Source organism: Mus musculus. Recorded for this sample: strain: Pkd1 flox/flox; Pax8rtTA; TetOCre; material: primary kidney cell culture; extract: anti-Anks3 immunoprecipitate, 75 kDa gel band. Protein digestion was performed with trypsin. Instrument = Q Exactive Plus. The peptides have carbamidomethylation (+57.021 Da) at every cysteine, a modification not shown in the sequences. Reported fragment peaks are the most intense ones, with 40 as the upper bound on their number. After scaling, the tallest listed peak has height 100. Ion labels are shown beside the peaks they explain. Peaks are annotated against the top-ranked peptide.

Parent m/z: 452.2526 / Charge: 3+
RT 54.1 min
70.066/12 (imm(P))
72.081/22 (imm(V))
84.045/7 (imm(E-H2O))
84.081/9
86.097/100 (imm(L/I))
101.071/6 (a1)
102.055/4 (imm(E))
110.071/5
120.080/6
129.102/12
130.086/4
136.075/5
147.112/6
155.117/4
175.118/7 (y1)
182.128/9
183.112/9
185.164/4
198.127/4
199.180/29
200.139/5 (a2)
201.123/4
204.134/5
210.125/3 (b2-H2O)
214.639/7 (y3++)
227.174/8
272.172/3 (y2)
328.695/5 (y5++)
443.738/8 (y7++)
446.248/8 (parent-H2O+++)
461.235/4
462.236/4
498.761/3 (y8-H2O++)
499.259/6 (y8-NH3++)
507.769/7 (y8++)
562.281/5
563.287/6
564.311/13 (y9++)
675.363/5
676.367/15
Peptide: QVLQTELDRPR (prob. 99%)
Modifications: none
Error: -0.4 ppm
Share of listed intensity explained: 58%
Bonds covered: 7 of 10
Protein's organism: Mus musculus
Precursor neutral mass: 1353.736 Da